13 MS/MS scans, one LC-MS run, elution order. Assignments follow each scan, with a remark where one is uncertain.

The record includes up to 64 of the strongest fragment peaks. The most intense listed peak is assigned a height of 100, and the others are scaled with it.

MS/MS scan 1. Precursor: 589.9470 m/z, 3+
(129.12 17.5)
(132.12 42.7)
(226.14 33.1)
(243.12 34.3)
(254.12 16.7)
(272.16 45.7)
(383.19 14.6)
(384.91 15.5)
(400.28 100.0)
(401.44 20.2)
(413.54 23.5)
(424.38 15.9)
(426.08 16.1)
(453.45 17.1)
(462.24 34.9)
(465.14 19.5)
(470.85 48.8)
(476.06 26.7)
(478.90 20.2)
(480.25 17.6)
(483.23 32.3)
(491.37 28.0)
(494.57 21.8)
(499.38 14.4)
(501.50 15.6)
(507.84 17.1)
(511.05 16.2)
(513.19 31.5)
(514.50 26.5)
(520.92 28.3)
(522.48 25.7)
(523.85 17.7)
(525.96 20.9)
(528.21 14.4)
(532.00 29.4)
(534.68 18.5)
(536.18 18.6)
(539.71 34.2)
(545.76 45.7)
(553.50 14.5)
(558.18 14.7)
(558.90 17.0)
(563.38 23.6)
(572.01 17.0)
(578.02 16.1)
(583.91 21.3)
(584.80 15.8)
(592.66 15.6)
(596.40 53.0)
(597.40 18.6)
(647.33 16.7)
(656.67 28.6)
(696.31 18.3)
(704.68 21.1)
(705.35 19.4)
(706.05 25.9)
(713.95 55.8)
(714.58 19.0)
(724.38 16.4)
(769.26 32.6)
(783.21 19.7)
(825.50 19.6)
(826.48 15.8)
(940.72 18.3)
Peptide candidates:
#1 NQDENKDTQLT(ph)PRK via the M+1 peak (confidence 90%)
#2 NQDENKDT(ph)QLTPRK via the M+1 peak (confidence 5%)
Ion assignments (best match): 129.12 -> y1-H2O, 243.12 -> b2, 400.28 -> y3, 401.44 -> y3 iso1, 462.24 -> y7²⁺, 470.85 -> y11³⁺ or y8-H3PO4²⁺, 483.23 -> y4-H3PO4, 596.40 -> y5-H3PO4, 597.40 -> y5-H3PO4 iso1, 705.35 -> y11²⁺, 713.95 -> y12-H3PO4²⁺, 825.50 -> y7-H3PO4

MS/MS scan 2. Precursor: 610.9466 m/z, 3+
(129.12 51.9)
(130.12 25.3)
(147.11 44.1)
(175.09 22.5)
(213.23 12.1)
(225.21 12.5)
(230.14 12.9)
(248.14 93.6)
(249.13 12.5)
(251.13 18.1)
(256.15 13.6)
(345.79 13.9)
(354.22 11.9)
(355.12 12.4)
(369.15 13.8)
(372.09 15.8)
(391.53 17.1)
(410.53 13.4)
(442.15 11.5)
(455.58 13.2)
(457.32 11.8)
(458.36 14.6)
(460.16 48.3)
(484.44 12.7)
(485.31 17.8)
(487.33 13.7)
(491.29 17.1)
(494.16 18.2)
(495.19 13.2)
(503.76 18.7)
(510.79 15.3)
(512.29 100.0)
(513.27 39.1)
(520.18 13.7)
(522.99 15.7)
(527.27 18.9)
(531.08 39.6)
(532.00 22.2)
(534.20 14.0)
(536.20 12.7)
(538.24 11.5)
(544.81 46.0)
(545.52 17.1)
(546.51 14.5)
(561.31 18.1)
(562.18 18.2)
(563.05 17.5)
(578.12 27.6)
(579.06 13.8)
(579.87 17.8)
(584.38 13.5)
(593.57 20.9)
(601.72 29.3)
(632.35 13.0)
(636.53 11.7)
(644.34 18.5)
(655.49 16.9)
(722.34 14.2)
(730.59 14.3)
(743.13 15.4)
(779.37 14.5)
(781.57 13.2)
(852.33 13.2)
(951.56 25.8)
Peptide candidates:
#1 SSVDDHAS(ph)AVHIAPDTK via the M+1 peak (confidence 95%)
Ion assignments: 129.12 -> y1-H2O, 147.11 -> y1, 175.09 -> b2, 230.14 -> y2-H2O, 248.14 -> y2, 256.15 -> b3-H2O, 460.16 -> y4, 510.79 -> y10-H3PO4²⁺, 531.08 -> y5, 544.81 -> b11-H3PO4²⁺, 578.12 -> prec-H3PO4³⁺, 644.34 -> y6, 852.33 -> b9-H3PO4, 951.56 -> y9

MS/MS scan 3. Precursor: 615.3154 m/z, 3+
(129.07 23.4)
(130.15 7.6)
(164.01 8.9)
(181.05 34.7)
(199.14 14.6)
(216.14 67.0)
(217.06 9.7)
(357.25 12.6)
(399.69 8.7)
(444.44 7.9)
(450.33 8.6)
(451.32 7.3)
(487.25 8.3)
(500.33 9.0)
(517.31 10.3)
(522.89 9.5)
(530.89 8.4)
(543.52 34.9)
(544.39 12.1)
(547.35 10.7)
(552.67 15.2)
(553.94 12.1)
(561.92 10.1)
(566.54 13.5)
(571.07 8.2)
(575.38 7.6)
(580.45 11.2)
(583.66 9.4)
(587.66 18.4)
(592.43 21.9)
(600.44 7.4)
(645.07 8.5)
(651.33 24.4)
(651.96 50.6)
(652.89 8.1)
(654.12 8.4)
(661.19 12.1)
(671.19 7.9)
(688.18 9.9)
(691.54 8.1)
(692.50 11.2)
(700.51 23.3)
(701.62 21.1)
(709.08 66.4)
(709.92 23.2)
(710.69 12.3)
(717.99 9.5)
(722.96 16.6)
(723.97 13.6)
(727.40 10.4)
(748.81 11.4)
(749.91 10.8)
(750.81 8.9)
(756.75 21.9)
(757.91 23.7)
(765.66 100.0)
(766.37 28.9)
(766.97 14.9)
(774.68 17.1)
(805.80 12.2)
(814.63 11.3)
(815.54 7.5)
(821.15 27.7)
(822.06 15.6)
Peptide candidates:
#1 SQIDTDYALRRS(ph)PIK via the M+1 peak (confidence 90%)
Ion assignments: 129.07 -> y1-H2O, 216.14 -> b2, 357.25 -> y3, 444.44 -> b4, 543.52 -> y13³⁺ or y9-H3PO4²⁺, 592.43 -> y9²⁺, 700.51 -> y11²⁺, 709.08 -> y12-H3PO4²⁺, 757.91 -> y12²⁺, 765.66 -> y13-H3PO4²⁺, 814.63 -> y13²⁺

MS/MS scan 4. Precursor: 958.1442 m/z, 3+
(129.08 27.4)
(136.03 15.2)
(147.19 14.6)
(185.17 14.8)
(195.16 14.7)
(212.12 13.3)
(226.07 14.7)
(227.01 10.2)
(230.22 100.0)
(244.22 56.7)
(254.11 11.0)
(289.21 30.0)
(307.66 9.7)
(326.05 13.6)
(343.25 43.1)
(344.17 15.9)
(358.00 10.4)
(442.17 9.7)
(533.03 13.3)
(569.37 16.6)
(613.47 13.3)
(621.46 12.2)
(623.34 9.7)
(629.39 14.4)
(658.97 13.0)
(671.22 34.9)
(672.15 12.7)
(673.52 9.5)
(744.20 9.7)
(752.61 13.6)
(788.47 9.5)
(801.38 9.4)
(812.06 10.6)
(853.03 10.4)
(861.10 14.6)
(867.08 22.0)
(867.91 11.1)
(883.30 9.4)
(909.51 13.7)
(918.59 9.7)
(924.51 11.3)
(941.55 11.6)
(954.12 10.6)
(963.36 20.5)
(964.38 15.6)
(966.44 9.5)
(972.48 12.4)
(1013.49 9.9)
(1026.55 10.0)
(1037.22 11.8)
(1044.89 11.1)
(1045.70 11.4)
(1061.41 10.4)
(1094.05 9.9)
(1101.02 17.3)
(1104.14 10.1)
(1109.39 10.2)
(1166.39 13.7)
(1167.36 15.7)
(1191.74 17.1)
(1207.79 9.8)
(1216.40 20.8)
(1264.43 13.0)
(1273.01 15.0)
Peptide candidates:
#1 TQIVDQNLGDIDRDKVPNGGS(ph)PEVPK via the M+1 peak (confidence 98%)
Ion assignments: 147.19 -> y1, 212.12 -> b2-H2O, 230.22 -> b2, 244.22 -> y2, 343.25 -> y3 or b3, 569.37 -> y5, 941.55 -> a9, 1037.22 -> y19²⁺, 1061.41 -> y10, 1094.05 -> y20²⁺, 1191.74 -> b22-H2O²⁺, 1216.40 -> b23-H3PO4²⁺ or y23-H3PO4²⁺

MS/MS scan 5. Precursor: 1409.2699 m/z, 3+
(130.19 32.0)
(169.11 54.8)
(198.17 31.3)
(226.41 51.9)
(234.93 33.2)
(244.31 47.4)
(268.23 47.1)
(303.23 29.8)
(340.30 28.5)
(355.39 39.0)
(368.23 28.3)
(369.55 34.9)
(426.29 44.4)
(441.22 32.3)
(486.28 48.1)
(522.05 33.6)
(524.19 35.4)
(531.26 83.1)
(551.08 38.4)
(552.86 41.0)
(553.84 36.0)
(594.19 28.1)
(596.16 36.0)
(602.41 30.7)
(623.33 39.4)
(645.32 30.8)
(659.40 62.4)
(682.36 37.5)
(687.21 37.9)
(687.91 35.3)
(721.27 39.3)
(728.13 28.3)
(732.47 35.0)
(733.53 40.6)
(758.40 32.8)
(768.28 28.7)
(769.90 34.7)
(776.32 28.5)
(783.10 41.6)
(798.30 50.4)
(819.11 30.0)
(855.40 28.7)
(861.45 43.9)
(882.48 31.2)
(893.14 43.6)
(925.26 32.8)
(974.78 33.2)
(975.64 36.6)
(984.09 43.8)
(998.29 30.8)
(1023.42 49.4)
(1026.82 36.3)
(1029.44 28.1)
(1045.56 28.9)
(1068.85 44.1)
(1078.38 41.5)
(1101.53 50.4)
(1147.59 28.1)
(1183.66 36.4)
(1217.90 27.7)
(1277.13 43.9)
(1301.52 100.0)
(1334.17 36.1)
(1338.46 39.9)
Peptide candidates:
#1 ENEPVAEVADENKM(ox)PEDTTDVEQVAS(ph)PNDNESNPSEAK via the M+1 peak (confidence 85%)
#2 something else (confidence 15%)
Ion assignments: 244.31 -> b2, 531.26 -> y5, 645.32 -> y6, 732.47 -> y7, 861.45 -> y8, 975.64 -> y9, 1147.59 -> y21-H2O²⁺, 1183.66 -> b11, 1301.52 -> y12

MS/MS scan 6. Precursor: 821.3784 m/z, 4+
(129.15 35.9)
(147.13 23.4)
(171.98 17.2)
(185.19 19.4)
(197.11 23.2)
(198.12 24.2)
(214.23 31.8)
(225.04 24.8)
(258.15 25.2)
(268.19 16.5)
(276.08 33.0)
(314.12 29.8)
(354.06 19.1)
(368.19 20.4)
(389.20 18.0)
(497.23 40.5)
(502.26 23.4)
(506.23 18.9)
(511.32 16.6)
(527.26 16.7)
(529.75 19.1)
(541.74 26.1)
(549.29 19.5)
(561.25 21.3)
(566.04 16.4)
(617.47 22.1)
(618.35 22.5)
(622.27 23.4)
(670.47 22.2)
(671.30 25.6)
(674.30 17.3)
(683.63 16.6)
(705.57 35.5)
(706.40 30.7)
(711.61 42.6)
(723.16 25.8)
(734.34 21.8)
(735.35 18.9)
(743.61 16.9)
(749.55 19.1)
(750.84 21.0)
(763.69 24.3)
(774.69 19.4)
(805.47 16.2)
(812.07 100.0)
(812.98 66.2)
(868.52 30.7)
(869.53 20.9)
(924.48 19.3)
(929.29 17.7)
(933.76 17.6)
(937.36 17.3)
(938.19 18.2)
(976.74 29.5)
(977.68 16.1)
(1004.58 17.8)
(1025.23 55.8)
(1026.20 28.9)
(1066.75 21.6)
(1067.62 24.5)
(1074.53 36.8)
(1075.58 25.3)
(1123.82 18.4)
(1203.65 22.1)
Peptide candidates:
#1 QLGNTSS(ph)VANT(ph)PSEIPDAHKAEQEDIIEK via the M+1 peak (confidence 30%)
#2 QLGNTS(ph)S(ph)VANTPSEIPDAHKAEQEDIIEK via the M+1 peak (confidence 25%)
#3 QLGNTS(ph)SVANT(ph)PSEIPDAHKAEQEDIIEK via the M+1 peak (confidence 20%)
#4 something else (confidence 25%)
Ion assignments (best match): 129.15 -> y1-H2O, 147.13 -> y1, 214.23 -> a2, 225.04 -> b2-NH3, 276.08 -> y2, 389.20 -> y3, 497.23 -> b5-NH3, 502.26 -> y4, 541.74 -> y14³⁺, 617.47 -> y5 or b11²⁺, 711.61 -> y19-H3PO4³⁺, 812.07 -> y14²⁺, 868.52 -> y15²⁺, 938.19 -> b9, 976.74 -> y17²⁺, 1025.23 -> y18²⁺, 1066.75 -> y19-H3PO4²⁺, 1074.53 -> y9, 1075.58 -> y9 iso1

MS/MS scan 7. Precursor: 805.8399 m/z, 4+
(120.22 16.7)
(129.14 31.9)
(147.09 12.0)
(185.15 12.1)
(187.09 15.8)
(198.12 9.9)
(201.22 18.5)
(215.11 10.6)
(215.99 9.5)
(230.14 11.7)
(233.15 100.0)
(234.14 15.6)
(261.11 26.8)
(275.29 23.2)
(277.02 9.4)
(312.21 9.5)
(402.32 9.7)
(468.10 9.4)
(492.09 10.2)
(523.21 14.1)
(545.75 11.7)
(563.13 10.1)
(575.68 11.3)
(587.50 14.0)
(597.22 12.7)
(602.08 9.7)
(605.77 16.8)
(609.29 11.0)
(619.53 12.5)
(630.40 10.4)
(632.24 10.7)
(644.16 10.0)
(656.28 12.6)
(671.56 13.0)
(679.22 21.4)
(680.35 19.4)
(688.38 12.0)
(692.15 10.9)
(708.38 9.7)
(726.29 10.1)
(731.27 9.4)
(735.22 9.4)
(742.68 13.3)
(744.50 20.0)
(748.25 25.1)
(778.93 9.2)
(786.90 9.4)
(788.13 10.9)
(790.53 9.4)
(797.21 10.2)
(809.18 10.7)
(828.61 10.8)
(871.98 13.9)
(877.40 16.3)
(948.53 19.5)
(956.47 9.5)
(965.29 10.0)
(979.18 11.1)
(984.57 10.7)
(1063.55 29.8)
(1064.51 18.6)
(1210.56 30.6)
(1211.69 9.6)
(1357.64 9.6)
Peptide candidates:
#1 FIEATKESDEDS(ph)DADEFFDAEEAASDKK via the M+1 peak (confidence 50%)
#2 FIEATKES(ph)DEDSDADEFFDAEEAASDKK via the M+1 peak (confidence 25%)
#3 FIEAT(ph)KESDEDSDADEFFDAEEAASDKK via the M+1 peak (confidence 15%)
Ion assignments (best match): 129.14 -> y1-H2O, 147.09 -> y1, 233.15 -> a2, 261.11 -> b2, 275.29 -> y2, 575.68 -> b10²⁺, 605.77 -> y11²⁺, 619.53 -> y6, 731.27 -> y7-NH3, 748.25 -> y7, 877.40 -> y8, 948.53 -> y9, 956.47 -> b17-H3PO4²⁺, 1063.55 -> y10, 1064.51 -> y10 iso1, 1210.56 -> y11, 1211.69 -> y11 iso1, 1357.64 -> y12

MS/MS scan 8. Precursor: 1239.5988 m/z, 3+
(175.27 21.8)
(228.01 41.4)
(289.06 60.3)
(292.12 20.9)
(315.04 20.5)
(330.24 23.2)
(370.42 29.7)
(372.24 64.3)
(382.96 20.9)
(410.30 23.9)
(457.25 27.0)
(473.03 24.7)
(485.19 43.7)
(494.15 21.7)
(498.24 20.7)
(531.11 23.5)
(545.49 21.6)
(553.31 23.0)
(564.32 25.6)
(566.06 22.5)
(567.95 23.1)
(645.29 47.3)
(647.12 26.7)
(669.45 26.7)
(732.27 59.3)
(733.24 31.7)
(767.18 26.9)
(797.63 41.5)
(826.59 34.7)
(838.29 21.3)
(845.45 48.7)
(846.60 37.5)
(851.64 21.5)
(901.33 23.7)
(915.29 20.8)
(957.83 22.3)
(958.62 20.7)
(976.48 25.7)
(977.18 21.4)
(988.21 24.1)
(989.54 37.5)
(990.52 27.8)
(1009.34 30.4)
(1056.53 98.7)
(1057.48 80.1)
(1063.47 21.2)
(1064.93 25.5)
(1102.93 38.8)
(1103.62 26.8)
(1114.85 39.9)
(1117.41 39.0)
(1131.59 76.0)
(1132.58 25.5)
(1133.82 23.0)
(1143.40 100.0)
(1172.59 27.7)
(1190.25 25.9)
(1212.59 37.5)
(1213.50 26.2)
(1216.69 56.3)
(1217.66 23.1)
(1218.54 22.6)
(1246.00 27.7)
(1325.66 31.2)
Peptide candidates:
#1 TNRIPSANYNISNQQSGFVNSISS(ph)PNLSNLENR via the M+1 peak (confidence 65%)
#2 TNRIPSANYNISNQQSGFVNSIS(ph)SPNLSNLENR via the M+1 peak (confidence 20%)
#3 TNRIPSANYNISNQQSGFVNS(ph)ISSPNLSNLENR via the M+1 peak (confidence 5%)
Ion assignments (best match): 175.27 -> y1, 289.06 -> y2, 372.24 -> b3, 457.25 -> a4, 485.19 -> b4, 531.11 -> y4, 564.32 -> b5-H2O, 645.29 -> y5, 669.45 -> b6, 732.27 -> y6, 733.24 -> y6 iso1, 845.45 -> y7, 851.64 -> b15²⁺, 988.21 -> b18-H2O²⁺, 1056.53 -> y9, 1057.48 -> y9 iso1, 1103.62 -> b20²⁺ or a10, 1131.59 -> b10, 1132.58 -> b10 iso1, 1212.59 -> y11-H3PO4, 1213.50 -> y11-H3PO4 iso1, 1325.66 -> y12-H3PO4

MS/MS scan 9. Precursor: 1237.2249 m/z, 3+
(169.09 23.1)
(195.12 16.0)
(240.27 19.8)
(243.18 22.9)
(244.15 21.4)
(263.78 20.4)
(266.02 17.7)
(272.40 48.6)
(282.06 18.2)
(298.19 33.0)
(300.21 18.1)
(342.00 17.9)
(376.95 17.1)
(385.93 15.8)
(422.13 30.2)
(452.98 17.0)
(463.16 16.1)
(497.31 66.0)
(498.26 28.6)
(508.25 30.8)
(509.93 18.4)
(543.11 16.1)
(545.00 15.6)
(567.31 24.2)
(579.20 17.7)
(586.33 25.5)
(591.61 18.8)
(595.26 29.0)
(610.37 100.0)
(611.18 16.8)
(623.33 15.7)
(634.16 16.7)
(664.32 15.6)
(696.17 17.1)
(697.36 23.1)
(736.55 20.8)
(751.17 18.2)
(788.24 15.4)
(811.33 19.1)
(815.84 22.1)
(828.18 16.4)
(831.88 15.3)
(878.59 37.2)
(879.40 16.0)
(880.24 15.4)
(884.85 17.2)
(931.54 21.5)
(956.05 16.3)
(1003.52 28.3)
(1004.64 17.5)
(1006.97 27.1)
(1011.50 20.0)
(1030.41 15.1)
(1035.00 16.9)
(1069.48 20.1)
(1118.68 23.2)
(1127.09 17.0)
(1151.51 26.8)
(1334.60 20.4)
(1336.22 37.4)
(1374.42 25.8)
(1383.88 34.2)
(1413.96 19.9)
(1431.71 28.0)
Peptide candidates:
#1 LEGSENSEPPALESSPVTGDNS(ph)PSEDFMDIPKPR via the M+1 peak (confidence 50%)
#2 LEGSENSEPPALESS(ph)PVTGDNSPSEDFMDIPKPR via the M+1 peak (confidence 15%)
#3 LEGSENS(ph)EPPALESSPVTGDNSPSEDFMDIPKPR via the M+1 peak (confidence 5%)
#4 LEGSENSEPPALES(ph)SPVTGDNSPSEDFMDIPKPR via the M+1 peak (confidence 5%)
#5 something else (confidence 25%)
Ion assignments (best match): 243.18 -> b2, 272.40 -> y2 or a3, 300.21 -> b3, 497.31 -> y4, 610.37 -> y5, 611.18 -> y5 iso1, 1003.52 -> y8, 1004.64 -> y8 iso1, 1118.68 -> y9, 1334.60 -> y11 or y25-H3PO4²⁺, 1383.88 -> y25²⁺, 1431.71 -> y12

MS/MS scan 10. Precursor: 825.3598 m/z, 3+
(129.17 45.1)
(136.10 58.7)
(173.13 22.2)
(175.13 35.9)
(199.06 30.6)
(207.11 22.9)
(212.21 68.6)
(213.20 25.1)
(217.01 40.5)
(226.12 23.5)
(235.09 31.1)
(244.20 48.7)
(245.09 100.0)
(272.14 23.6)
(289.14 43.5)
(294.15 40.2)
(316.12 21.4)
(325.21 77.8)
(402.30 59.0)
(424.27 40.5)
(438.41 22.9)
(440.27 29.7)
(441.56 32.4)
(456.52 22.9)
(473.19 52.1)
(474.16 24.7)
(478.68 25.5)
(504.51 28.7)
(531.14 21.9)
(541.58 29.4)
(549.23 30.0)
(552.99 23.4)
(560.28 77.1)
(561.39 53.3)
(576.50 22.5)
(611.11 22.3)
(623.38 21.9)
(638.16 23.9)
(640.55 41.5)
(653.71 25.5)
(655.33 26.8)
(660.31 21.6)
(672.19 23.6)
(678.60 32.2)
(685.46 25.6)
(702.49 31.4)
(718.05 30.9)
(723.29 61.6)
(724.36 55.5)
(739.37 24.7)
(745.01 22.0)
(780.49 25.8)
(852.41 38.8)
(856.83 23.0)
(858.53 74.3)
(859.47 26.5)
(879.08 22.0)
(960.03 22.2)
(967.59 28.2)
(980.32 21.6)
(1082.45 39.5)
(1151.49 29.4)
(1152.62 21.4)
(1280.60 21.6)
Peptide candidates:
#1 DEAPNLVIENES(ph)DDEYSALNR via the M+1 peak (confidence 99%)
Ion assignments: 136.10 -> Imm-Y, 175.13 -> y1, 207.11 -> b4²⁺, 217.01 -> a2, 245.09 -> b2, 272.14 -> y2-NH3, 289.14 -> y2, 316.12 -> b3, 402.30 -> y3, 473.19 -> y4, 560.28 -> y5, 576.50 -> y10-H3PO4²⁺, 723.29 -> y6, 739.37 -> b7, 745.01 -> b13-H2O²⁺, 852.41 -> y7 or b8, 1082.45 -> y9, 1151.49 -> y10-H3PO4, 1152.62 -> y10-H3PO4 iso1, 1280.60 -> y11-H3PO4

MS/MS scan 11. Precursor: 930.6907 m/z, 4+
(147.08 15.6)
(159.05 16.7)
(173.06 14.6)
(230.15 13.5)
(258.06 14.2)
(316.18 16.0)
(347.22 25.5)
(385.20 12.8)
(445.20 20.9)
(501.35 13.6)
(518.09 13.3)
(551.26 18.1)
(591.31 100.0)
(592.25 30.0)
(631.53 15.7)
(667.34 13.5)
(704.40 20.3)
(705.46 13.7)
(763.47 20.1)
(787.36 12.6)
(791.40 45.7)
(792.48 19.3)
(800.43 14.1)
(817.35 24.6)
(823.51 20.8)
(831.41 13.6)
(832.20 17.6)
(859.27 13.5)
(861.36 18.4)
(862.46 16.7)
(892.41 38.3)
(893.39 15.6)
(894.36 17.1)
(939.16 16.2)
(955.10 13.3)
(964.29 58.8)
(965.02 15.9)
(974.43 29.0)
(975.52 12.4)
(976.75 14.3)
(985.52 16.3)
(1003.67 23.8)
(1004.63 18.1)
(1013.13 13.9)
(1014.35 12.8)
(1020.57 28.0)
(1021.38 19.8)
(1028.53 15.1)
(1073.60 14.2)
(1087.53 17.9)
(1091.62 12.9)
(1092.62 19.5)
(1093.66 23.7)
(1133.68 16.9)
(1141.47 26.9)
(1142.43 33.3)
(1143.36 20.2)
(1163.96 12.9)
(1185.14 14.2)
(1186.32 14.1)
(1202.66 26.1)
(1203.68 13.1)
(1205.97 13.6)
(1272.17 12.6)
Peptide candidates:
#1 TSNSKIDDLLDWDGPKS(ph)DTDTTAAAQTSLPFAEK via the M+1 peak (confidence 40%)
#2 TSNSKIDDLLDWDGPKSDT(ph)DTTAAAQTSLPFAEK via the M+1 peak (confidence 20%)
#3 TSNSKIDDLLDWDGPKSDTDTT(ph)AAAQTSLPFAEK via the M+1 peak (confidence 20%)
#4 TSNSKIDDLLDWDGPKSDTDT(ph)TAAAQTSLPFAEK via the M+1 peak (confidence 15%)
Ion assignments (best match): 147.08 -> y1, 159.05 -> Imm-W, 316.18 -> b6²⁺, 347.22 -> y3, 591.31 -> y5, 592.25 -> y5 iso1, 704.40 -> y6, 791.40 -> y7, 792.48 -> y7 iso1, 861.36 -> b8, 892.41 -> y8, 974.43 -> b9, 975.52 -> b9 iso1, 985.52 -> b18-H3PO4²⁺, 1020.57 -> y9, 1021.38 -> y9 iso1, 1073.60 -> y10-H2O, 1087.53 -> b10, 1091.62 -> y10, 1093.66 -> b20-H3PO4²⁺, 1133.68 -> b20-H2O²⁺ or y31-H2O³⁺, 1142.43 -> b20²⁺, 1202.66 -> b11, 1203.68 -> b11 iso1

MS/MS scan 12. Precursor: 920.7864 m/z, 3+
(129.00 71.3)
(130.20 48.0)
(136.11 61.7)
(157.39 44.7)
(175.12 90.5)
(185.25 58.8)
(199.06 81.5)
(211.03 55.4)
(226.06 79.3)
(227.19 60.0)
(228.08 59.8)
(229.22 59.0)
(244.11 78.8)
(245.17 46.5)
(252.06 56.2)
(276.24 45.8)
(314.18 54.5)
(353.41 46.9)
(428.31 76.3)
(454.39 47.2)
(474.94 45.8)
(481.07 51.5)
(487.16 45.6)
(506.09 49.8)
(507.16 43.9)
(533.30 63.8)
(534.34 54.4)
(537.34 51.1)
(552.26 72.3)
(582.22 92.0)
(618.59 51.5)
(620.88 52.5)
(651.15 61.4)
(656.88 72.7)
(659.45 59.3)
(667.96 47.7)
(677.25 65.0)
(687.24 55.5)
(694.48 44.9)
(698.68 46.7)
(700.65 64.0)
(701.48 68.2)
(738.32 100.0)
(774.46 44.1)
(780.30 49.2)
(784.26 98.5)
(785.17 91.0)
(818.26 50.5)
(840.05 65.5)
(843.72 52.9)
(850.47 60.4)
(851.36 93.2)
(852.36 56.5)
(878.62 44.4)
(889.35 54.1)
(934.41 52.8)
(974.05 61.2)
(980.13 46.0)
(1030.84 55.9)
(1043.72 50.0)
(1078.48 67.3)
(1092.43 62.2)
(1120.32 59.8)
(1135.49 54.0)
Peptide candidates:
#1 IISSANFNSNS(ph)PLQQNLLSNSFQR via the M+1 peak (confidence 45%)
#2 IISS(ph)ANFNSNSPLQQNLLSNSFQR via the M+1 peak (confidence 25%)
#3 IIS(ph)SANFNSNSPLQQNLLSNSFQR via the M+1 peak (confidence 15%)
#4 IISSANFNS(ph)NSPLQQNLLSNSFQR via the M+1 peak (confidence 5%)
Ion assignments (best match): 175.12 -> y1, 199.06 -> a2, 314.18 -> b3, 537.34 -> y4, 651.15 -> y5, 656.88 -> b12²⁺, 738.32 -> y6, 851.36 -> y7, 852.36 -> y7 iso1, 934.41 -> b9, 1078.48 -> y9

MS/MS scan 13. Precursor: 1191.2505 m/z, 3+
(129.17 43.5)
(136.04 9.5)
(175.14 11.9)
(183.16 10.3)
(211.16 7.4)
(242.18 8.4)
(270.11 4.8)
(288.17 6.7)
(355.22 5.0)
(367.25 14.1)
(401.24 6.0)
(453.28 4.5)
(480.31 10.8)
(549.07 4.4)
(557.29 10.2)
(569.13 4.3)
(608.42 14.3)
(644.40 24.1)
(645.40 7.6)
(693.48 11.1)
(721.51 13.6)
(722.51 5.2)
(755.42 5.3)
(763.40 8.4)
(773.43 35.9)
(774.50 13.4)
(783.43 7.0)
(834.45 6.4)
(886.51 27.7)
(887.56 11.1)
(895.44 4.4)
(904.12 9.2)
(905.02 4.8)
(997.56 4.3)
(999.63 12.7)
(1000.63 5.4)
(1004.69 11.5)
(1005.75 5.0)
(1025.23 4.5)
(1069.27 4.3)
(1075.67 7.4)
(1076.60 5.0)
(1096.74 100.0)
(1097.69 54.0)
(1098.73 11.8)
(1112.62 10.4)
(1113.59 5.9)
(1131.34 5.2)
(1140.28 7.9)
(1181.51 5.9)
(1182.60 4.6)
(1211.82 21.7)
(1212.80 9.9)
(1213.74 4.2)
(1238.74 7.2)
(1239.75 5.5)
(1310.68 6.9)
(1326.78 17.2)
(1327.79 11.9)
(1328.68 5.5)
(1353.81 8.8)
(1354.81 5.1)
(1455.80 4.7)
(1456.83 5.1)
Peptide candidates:
#1 LKPIRIPGEAYDS(ph)EAS(ph)DIEDDPLIESGVILR via the M+1 peak (confidence 90%)
#2 LKPIRIPGEAY(ph)DSEAS(ph)DIEDDPLIESGVILR via the M+1 peak (confidence 5%)
Ion assignments (best match): 136.04 -> Imm-Y, 175.14 -> y1, 242.18 -> b2, 288.17 -> y2, 401.24 -> y3, 549.07 -> y10²⁺, 557.29 -> y5, 608.42 -> b5, 644.40 -> y6, 645.40 -> y6 iso1, 693.48 -> a6, 721.51 -> b6, 722.51 -> b6 iso1, 755.42 -> y7-H2O, 773.43 -> y7, 774.50 -> y7 iso1, 886.51 -> y8, 887.56 -> y8 iso1, 895.44 -> b16-H3PO4²⁺, 999.63 -> y9, 1000.63 -> y9 iso1, 1004.69 -> b9, 1005.75 -> b9 iso1, 1075.67 -> b10, 1076.60 -> b10 iso1, 1096.74 -> y10, 1097.69 -> y10 iso1, 1211.82 -> y11, 1212.80 -> y11 iso1, 1238.74 -> b11, 1239.75 -> b11 iso1, 1326.78 -> y12, 1327.79 -> y12 iso1, 1353.81 -> b12, 1354.81 -> b12 iso1, 1455.80 -> y13, 1456.83 -> y13 iso1

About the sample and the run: Sampled organism(s): Saccharomyces cerevisiae. Proteins reduced/alkylated (TCEP, iodoacetamide), digested with LysC then trypsin, C18 desalted, phosphopeptides enriched with Ti(IV)-IMAC (flow-through kept for total protein); label-free LC-MS/MS on Orbitrap Fusion Lumos. Cleaved with trypsin. Tandem mass spectra were obtained on Orbitrap Fusion Lumos. MS2 resolution: low (0.5 m/z tolerance).